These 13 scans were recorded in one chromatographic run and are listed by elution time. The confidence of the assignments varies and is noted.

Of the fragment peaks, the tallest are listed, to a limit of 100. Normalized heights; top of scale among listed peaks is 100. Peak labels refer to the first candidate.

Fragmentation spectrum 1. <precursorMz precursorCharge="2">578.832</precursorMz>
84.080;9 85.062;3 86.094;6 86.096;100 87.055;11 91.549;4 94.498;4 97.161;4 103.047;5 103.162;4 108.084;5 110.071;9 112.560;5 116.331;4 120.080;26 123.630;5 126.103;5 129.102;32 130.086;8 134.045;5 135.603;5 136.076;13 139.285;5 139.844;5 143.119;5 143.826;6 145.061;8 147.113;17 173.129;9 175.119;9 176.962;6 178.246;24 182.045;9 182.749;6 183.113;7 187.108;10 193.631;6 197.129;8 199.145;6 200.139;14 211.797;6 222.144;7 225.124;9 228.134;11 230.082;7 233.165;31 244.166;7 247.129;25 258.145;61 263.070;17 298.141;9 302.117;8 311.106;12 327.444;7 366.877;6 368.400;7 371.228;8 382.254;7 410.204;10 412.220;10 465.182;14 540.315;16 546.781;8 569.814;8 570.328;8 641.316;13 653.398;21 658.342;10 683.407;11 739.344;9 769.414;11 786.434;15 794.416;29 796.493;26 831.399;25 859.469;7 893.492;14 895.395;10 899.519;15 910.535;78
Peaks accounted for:
Imm-K-NH3	84.08
Imm-L/I	86.10
Imm-N	87.06
y1	134.05
b2	145.06
y2	247.13
b3	258.15
b4	371.23
int. PSIN	412.22
y6-NH3	641.32
y6	658.34
b7	683.41
y7-NH3	769.41
y7	786.43
b8	796.49
y8	899.52
b9	910.54
Top hit: SGLLKPSINLD, high
Monoisotopic mass: 1155.6499 Da; Matched intensity: 40%; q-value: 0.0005; Precursor neutral mass: 1155.649 Da; Peptide ends: one end was not made by the enzyme; Residues whose order the peaks leave open: S1-G2, P6-S7

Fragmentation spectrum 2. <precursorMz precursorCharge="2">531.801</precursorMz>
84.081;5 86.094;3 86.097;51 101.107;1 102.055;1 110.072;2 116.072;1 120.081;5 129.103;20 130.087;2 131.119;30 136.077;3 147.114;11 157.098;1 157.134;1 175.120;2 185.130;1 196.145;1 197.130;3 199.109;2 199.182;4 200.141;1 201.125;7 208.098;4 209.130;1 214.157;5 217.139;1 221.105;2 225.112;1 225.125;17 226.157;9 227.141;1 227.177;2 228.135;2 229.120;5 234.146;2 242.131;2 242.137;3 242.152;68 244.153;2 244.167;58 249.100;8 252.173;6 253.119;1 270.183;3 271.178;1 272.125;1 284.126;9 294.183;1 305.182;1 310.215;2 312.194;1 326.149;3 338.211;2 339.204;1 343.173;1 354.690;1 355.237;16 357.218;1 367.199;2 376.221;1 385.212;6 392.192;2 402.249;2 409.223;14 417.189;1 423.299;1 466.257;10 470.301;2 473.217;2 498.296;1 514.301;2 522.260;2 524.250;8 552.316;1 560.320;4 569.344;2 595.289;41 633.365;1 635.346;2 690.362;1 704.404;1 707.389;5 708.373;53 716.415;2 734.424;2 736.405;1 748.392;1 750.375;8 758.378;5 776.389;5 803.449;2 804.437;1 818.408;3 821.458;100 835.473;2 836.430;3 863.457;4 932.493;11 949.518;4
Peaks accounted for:
Imm-L/I	86.10
Imm-F	120.08
int. IA-CO	157.13
int. IA	185.13
int. LI-CO	199.18
a2	214.16
b2-NH3	225.13
int. LI	227.18
b2	242.15
y2	253.12
b3-NH3	338.21
int. ADR	343.17
y6²⁺	354.69
b3	355.24
y3-NH3	392.19
y3	409.22
y8-H2O²⁺	466.26
y4	524.25
y5	595.29
y6-H2O	690.36
y6	708.37
y7-H2O	803.45
y7-NH3	804.44
y7	821.46
y8-NH3	932.49
y8	949.52
Top hit: LQLIADRFS, high
Monoisotopic mass: 1061.5869 Da; Matched intensity: 58%; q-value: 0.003; Precursor neutral mass: 1061.587 Da; Peptide ends: one end was not made by the enzyme; Residues whose order the peaks leave open: F8-S9

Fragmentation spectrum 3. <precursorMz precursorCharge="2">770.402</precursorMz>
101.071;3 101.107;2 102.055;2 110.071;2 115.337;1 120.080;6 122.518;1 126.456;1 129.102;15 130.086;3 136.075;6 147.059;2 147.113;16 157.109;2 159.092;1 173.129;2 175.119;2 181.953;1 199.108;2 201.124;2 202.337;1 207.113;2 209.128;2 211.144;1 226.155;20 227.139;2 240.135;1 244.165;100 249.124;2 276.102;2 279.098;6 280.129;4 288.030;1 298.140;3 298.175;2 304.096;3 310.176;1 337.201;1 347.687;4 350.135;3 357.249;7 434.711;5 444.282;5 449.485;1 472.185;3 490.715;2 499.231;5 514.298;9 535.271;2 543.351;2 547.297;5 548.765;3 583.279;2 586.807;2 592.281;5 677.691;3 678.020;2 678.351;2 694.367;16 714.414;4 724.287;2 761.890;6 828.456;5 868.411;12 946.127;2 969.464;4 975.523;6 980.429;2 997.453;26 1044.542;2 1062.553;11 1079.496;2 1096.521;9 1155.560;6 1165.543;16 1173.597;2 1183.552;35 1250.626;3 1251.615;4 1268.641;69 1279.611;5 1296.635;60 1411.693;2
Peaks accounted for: no assignments
Top hit: no reliable match
Precursor neutral mass: 1538.789 Da

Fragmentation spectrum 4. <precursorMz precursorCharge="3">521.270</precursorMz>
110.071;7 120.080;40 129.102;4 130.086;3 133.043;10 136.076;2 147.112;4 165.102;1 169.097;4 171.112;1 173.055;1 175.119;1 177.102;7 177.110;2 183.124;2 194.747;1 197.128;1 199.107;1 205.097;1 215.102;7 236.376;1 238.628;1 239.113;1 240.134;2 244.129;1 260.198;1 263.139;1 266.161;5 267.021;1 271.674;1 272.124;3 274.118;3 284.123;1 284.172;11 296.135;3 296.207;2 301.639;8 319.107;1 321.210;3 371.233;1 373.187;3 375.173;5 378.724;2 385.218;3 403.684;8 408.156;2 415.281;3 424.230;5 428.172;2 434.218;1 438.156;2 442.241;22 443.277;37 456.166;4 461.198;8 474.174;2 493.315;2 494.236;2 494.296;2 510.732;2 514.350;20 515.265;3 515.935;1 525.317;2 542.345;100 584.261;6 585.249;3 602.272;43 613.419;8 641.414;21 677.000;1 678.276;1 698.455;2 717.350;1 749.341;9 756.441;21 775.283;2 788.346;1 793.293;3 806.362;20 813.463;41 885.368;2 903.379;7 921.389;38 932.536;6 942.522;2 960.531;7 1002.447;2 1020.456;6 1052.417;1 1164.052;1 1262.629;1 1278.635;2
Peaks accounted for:
Imm-H	110.07
Imm-F	120.08
y1-H2O	129.10
y1-NH3	130.09
Imm-C(cam)	133.04
y1	147.11
int. DG	173.06
int. GF-CO	177.10
b1	183.12
int. GF	205.10
int. VD	215.10
int. TH	239.11
y2-H2O	266.16
b4²⁺	271.67
int. VDG	272.12
y2	284.17
int. GTH	296.14
b2	296.21
y5²⁺	301.64
int. C(cam)GT	319.11
b5²⁺	321.21
y6²⁺	375.17
b6²⁺	378.72
y3	385.22
y7²⁺	403.68
a3	415.28
y4-H2O	424.23
y4	442.24
b3	443.28
int. C(cam)GTH	456.17
y8²⁺	461.20
y9²⁺	510.73
a4	514.35
precursor-H2O³⁺	515.27
b4-NH3	525.32
b4	542.35
y5-H2O	584.26
y5-NH3	585.25
y5	602.27
a5	613.42
b5	641.41
y6	749.34
b6	756.44
y7-H2O	788.35
y7	806.36
b7	813.46
y8-H2O	903.38
y8	921.39
a8	932.54
b8-H2O	942.52
b8	960.53
y9-H2O	1002.45
y9	1020.46
b11	1278.64
Top hit: (+26)-RLFVVDGFC(cam)GTHK, fairly high
Monoisotopic mass: 1560.7871 Da; Matched intensity: 90%; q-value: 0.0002; From protein: Phosphoenolpyruvate carboxykinase (ATP) (pckA, A0A2D3L7E1); Position in protein: 113-125; Species: Prevotella intermedia; Precursor neutral mass: 1560.788 Da; Residues whose order the peaks leave open: none

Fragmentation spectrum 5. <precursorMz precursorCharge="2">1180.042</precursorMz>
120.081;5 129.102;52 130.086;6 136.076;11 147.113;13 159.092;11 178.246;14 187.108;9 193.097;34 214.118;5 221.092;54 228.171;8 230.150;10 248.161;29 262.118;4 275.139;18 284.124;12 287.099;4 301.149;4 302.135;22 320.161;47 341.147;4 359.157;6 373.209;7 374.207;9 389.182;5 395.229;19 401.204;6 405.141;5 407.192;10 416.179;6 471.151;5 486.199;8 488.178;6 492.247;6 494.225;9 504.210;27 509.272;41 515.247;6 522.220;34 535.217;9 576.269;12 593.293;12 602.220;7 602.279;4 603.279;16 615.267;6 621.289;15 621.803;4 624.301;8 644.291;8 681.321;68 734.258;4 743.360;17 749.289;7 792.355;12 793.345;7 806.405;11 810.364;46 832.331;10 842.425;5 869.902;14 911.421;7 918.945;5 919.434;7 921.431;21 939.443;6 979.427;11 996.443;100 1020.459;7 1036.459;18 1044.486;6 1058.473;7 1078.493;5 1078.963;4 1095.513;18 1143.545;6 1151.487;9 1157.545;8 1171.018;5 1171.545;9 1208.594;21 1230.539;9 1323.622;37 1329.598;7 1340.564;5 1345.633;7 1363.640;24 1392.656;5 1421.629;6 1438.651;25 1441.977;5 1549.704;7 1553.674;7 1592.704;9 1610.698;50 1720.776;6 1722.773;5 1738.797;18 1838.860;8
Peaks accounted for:
Imm-F	120.08
y1-H2O	129.10
y1-NH3	130.09
Imm-Y	136.08
y1	147.11
Imm-W	159.09
int. VS	187.11
a2	193.10
b2	221.09
int. VK	228.17
y2-H2O	230.15
y2	248.16
int. NF	262.12
int. VSD-H2O	284.12
int. GDN	287.10
int. KGD	301.15
int. VSD	302.14
b3	320.16
b4-H2O	389.18
y3	395.23
int. VSDV	401.20
b4	407.19
int. KGDN(deam)	416.18
int. WEGD	488.18
y4-NH3	492.25
a5	494.23
b5-H2O	504.21
y4	509.27
b5	522.22
a6	593.29
b6-H2O	603.28
b6	621.29
y5	624.30
y6	681.32
y7-H2O	792.36
b8	806.41
y7	810.36
y15²⁺	869.90
y16²⁺	919.43
b9	921.43
y8	996.44
y18²⁺	1020.46
b10	1036.46
y9-NH3	1078.49
y9	1095.51
b11	1151.49
y10	1208.59
y11	1323.62
b13-H2O	1345.63
b13	1363.64
y12-NH3	1421.63
y12	1438.65
y13	1553.67
y14	1610.70
y15-H2O	1720.78
y15	1738.80
Top hit: GYVSDVKGDN(deam)DLVWEGDNFTK, high
Monoisotopic mass: 2358.0652 Da; Matched intensity: 77%; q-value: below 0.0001; Precursor neutral mass: 2358.069 Da; Residues whose order the peaks leave open: G1-Y2

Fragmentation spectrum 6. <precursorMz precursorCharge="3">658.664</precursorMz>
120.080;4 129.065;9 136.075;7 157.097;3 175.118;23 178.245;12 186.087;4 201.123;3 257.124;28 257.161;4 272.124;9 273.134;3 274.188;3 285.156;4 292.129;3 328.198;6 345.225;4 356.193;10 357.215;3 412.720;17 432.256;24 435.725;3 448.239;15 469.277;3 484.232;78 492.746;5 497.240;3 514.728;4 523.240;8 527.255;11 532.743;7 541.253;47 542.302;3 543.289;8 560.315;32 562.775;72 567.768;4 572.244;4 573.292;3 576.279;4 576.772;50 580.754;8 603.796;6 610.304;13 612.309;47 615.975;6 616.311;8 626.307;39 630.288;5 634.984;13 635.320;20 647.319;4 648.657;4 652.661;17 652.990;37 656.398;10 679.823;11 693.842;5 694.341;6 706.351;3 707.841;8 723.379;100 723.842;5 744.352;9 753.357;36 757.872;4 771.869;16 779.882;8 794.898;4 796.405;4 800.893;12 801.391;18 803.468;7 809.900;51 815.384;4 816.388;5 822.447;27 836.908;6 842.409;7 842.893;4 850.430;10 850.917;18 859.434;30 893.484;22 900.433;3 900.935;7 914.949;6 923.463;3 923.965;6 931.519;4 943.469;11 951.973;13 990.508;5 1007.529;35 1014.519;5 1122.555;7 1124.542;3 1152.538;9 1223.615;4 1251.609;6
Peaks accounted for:
Imm-F	120.08
b2	129.07
Imm-Y	136.08
y1	175.12
int. GQ	186.09
b3	257.12
y2-NH3	257.16
y2	274.19
int. GQV	285.16
int. YQ	292.13
y3-NH3	328.20
y3	345.23
b4	356.19
y4	432.26
b5	469.28
y5-H2O	542.30
y5-NH3	543.29
y5	560.32
y10-NH3²⁺	572.24
y15³⁺	573.29
y10²⁺	580.75
y16³⁺	615.98
y16³⁺+i	616.31
y11²⁺	630.29
y17³⁺	634.98
y17³⁺+i	635.32
precursor-H2O³⁺	652.66
precursor-NH3³⁺	652.99
y12²⁺	679.82
y6-NH3	706.35
y6	723.38
y13-H2O²⁺	744.35
y13²⁺	753.36
y14-H2O²⁺	800.89
y14-NH3²⁺	801.39
y14²⁺	809.90
y7	822.45
y15-H2O²⁺	850.43
y15-NH3²⁺	850.92
y15²⁺	859.43
y8	893.48
y16-NH3²⁺	914.95
y16²⁺	923.46
y16²⁺+i	923.97
y17-NH3²⁺	943.47
y17²⁺	951.97
y9-NH3	990.51
y9	1007.53
a11	1124.54
b11	1152.54
a12	1223.62
b12	1251.61
Top hit: AGQVLFVVDNAVYQSAVR plus a calcium ion in place of two protons (+37.947 Da), site not determined, fairly high
Precursor neutral mass: 1972.970 Da

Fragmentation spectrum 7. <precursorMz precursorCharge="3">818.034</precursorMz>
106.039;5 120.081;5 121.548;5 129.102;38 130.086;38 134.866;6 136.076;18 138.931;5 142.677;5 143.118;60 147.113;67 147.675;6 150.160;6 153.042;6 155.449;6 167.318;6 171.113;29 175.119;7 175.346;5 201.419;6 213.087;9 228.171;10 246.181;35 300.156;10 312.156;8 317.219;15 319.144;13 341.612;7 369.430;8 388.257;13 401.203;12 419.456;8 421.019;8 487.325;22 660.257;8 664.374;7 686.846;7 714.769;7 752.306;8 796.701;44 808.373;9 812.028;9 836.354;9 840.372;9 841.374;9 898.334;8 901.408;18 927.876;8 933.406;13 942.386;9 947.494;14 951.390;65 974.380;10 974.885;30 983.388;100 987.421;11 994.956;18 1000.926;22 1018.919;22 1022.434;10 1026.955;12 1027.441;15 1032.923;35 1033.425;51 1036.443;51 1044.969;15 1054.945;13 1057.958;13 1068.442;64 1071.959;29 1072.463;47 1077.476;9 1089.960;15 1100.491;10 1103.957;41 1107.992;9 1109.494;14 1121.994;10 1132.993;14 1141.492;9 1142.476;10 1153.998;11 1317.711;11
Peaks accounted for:
y1-H2O	129.10
y1-NH3	130.09
Imm-Y	136.08
a2	143.12
y1	147.11
b2	171.11
y2-H2O	228.17
y2	246.18
b3	300.16
y3	317.22
y4	388.26
b4	401.20
y5	487.33
precursor-CH4SO³⁺	796.70
y15-CH4SO²⁺	808.37
precursor-H2O³⁺	812.03
y15²⁺	840.37
y17-CH4SO²⁺	901.41
y17²⁺	933.41
y20-CH4SO²⁺	1109.49
y20²⁺	1141.49
Top hit: AVETWADMNYQM(ox)GVLSDVAAVK, carrying a calcium ion in place of two protons (+37.947 Da) at an undetermined site, very low; or AVETWADM(ox)NYQMGVLSDVAAVK with a calcium ion in place of two protons (+37.947 Da) (unlocalised), very low
Precursor neutral mass: 2451.080 Da

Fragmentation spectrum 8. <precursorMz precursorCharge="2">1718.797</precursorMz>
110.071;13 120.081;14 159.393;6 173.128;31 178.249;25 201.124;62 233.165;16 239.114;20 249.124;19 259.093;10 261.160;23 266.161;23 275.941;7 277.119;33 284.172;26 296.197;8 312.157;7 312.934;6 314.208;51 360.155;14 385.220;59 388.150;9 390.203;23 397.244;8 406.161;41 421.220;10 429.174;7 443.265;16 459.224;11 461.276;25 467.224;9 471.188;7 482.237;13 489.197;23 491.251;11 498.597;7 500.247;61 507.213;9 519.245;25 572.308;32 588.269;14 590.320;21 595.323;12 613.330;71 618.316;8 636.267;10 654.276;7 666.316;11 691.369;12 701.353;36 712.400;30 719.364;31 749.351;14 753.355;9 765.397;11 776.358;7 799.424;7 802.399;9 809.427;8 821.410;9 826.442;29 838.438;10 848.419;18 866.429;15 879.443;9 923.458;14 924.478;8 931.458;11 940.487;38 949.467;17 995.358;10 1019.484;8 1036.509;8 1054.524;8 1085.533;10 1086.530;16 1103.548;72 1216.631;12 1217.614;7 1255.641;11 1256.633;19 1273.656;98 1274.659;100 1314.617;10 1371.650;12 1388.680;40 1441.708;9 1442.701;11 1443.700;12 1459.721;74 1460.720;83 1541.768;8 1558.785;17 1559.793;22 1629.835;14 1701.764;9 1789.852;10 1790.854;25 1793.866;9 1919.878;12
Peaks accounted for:
Imm-H	110.07
Imm-F	120.08
a2	173.13
b2	201.12
int. LF-CO	233.17
int. TH	239.11
int. FT	249.12
int. EE	259.09
int. LF	261.16
y2-H2O	266.16
int. FE	277.12
y2	284.17
b3-H2O	296.20
b3	314.21
y3	385.22
int. FEE-H2O	388.15
int. LFE	390.20
int. FEE	406.16
b4-H2O	443.27
b4	461.28
int. LDTH	467.22
y4-H2O	482.24
y4	500.25
int. EEFT	507.21
int. LFEE	519.25
b5-H2O	572.31
b5	590.32
y5-H2O	595.32
y5	613.33
a6	691.37
b6-H2O	701.35
y6	712.40
b6	719.36
y7	826.44
a7	838.44
b7-H2O	848.42
b7	866.43
y8-NH3	923.46
y8	940.49
b8-H2O	949.47
b9-H2O	1036.51
y9-H2O	1085.53
y9-NH3	1086.53
y9	1103.55
y10	1216.63
y11-H2O	1255.64
y11-NH3	1256.63
y11	1273.66
y11+i	1274.66
y12-NH3	1371.65
y12	1388.68
y13-H2O	1441.71
y13-NH3	1442.70
y13-NH3+i	1443.70
y13	1459.72
y13+i	1460.72
y14-NH3	1541.77
y14	1558.79
y14+i	1559.79
y15	1629.84
y16	1789.85
y16+i	1790.85
Top hit: TVLFEEFTSEGYNEC(cam)AVADGIYNNVLDTHK with an M+1 precursor, fairly high
Monoisotopic mass: 3434.5613 Da; Matched intensity: 82%; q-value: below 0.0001; Precursor neutral mass: 3435.579 Da (M+1 peak); Residues whose order the peaks leave open: T1-V2, T8-E14, H29-K30

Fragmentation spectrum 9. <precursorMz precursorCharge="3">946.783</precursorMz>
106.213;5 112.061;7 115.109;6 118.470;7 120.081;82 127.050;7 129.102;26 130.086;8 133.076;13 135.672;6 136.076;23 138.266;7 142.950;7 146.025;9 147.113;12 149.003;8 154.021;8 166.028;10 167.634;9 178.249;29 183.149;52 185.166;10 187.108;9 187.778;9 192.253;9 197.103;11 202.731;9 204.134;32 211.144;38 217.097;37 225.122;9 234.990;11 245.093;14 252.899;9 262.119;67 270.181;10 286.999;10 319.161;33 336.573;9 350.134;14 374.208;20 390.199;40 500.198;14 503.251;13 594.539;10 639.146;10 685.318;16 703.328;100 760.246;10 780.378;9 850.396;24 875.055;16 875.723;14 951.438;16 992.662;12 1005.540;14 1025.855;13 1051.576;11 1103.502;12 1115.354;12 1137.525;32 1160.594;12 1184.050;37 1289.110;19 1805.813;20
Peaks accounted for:
Imm-F	120.08
y1-H2O	129.10
y1-NH3	130.09
Imm-Y	136.08
y1	147.11
int. PL-CO	183.15
y2-NH3	187.11
y2	204.13
int. PL	211.14
b2-NH3	245.09
b2	262.12
int. GLV	270.18
y3	319.16
int. YEG	350.13
int. PLY	374.21
y4	390.20
int. PTDAN(deam)	500.20
int. PLYE	503.25
y7-H2O	685.32
y7	703.33
y8	850.40
y9	951.44
y10	1137.53
y20²⁺	1184.05
y22²⁺	1289.11
y15	1805.81
Top hit: FNPLYEGLVFDYDKWTFPTDAN(deam)GK, fairly high
Monoisotopic mass: 2837.3225 Da; Matched intensity: 65%; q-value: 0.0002; Precursor neutral mass: 2837.327 Da; Residues whose order the peaks leave open: F1-N2, P3-L4, Y5-V9, F10-K14, P18-D20

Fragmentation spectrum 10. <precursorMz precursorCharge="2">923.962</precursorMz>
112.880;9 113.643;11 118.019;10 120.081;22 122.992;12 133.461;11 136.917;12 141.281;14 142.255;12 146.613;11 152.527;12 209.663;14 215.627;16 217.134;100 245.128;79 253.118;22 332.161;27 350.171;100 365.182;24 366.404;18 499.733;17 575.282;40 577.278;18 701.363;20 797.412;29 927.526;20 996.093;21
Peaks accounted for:
Imm-F	120.08
int. PF-CO	217.13
int. PF	245.13
y2	253.12
y3-H2O	332.16
y3	350.17
b4-NH3	365.18
y6	575.28
b7	701.36
b8-NH3	797.41
b9	927.53
Top hit: QPGVATFILAC(cam)NPGAPFS, fairly high
Monoisotopic mass: 1845.9084 Da; Matched intensity: 69%; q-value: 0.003; Precursor neutral mass: 1845.909 Da; Peptide ends: one end was not made by the enzyme; Residues whose order the peaks leave open: Q1-F7, A10-N12, P13-A15, F17-S18

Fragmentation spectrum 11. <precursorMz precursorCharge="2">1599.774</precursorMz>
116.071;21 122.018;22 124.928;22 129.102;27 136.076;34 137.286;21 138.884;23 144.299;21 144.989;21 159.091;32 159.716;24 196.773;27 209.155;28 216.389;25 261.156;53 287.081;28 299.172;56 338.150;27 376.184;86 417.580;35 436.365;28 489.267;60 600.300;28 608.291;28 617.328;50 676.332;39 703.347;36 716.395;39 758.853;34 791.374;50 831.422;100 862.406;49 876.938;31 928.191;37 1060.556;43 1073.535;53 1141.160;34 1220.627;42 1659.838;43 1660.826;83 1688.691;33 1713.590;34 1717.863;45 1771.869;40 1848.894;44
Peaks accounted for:
y1-H2O	129.10
Imm-Y	136.08
Imm-W	159.09
y2	261.16
b3	299.17
y3	376.18
y4	489.27
y5-NH3	600.30
y5	617.33
b6	676.33
y6	716.40
y7	831.42
b7	862.41
y10	1220.63
y14	1660.83
y16	1848.89
Top hit: AINVDYWLTNASSTPIN(deam)DFELDVQIDNK with an M+2 precursor, medium; or AINVDYWLTN(deam)ASSTPINDFELDVQIDNK with an M+2 precursor, very low
Precursor neutral mass: 3197.533 Da (M+2 peak)

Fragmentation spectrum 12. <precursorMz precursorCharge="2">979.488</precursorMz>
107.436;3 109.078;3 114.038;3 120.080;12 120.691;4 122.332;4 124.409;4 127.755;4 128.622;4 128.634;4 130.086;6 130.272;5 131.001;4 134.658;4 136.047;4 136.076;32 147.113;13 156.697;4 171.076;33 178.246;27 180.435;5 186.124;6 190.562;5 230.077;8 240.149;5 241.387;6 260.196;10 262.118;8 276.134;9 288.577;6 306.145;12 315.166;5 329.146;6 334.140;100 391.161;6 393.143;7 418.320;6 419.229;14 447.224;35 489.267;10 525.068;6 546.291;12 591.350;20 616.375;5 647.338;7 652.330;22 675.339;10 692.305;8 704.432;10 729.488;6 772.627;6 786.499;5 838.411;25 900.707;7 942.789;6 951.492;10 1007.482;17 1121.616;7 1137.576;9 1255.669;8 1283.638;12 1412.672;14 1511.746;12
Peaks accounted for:
Imm-F	120.08
y1-NH3	130.09
Imm-Y	136.08
y1	147.11
b2	171.08
int. ND	230.08
y2	260.20
int. FN	262.12
a3	306.15
b3	334.14
int. EFN	391.16
int. YND	393.14
a4	419.23
b4	447.22
y4	489.27
b5	546.29
a6	647.34
y5	652.33
b6	675.34
y6	838.41
y7	951.49
b9	1007.48
y10	1283.64
y11	1412.67
y12	1511.75
Top hit: (+26)-SGYIVEFNALWYNDIK, fairly high
Monoisotopic mass: 1956.9622 Da; Matched intensity: 65%; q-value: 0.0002; Precursor neutral mass: 1956.961 Da; Residues whose order the peaks leave open: S1-G2, F7-A9, N13-D14

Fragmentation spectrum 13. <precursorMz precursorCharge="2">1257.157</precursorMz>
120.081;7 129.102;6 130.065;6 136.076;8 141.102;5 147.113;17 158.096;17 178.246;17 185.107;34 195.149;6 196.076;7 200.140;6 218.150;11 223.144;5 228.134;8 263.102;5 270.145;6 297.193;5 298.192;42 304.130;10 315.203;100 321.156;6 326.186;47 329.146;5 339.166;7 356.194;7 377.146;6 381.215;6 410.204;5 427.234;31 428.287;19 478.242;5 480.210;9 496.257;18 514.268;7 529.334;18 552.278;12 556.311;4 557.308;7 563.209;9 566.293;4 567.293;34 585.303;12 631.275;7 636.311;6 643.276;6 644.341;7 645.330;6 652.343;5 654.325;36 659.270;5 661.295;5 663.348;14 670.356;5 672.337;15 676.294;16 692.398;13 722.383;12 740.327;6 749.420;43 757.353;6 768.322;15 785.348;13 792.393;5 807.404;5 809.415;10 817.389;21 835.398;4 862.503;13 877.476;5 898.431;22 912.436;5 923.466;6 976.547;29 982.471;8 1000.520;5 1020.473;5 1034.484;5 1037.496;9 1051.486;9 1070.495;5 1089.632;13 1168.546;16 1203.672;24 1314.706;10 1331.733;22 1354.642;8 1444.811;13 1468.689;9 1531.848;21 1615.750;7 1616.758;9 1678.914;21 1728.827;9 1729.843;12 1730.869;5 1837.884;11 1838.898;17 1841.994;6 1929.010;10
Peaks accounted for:
Imm-F	120.08
y1-H2O	129.10
Imm-Y	136.08
y1	147.11
a1	185.11
y2-H2O	200.14
y2	218.15
int. NI	228.13
y3-H2O	297.19
a2	298.19
y3	315.20
b2	326.19
int. LQN	356.19
b3	427.23
y4	428.29
b4-H2O	496.26
b4	514.27
y5	529.33
a5	557.31
b5-H2O	567.29
b5	585.30
a6	644.34
b6-H2O	654.33
b6	672.34
y6	692.40
y7	749.42
a7	807.40
b7-H2O	817.39
b7	835.40
y8	862.50
y9	976.55
b8	982.47
y18²⁺	1000.52
b9-H2O	1051.49
y10	1089.63
y11	1203.67
y12-NH3	1314.71
y12	1331.73
y13	1444.81
y14	1531.85
y15	1678.91
y16	1841.99
y17	1929.01
Top hit: (+26)-WLTSASYFSLQNINLGYTLPAK, fairly high
Monoisotopic mass: 2512.3002 Da; Matched intensity: 63%; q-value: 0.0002; From protein: SusC/RagA family protein (CUB97_06180, A0A2M8M9J5); Position in protein: 1000-1021; Species: Prevotella intermedia; Precursor neutral mass: 2512.299 Da; Residues whose order the peaks leave open: W1-L2

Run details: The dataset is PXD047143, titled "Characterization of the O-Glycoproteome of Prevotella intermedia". The sample is from Prevotella intermedia ATCC 25611 = DSM 20706. The sample: strain: ATCC 25611. Digestion: trypsin. Acquired on Orbitrap Fusion Lumos.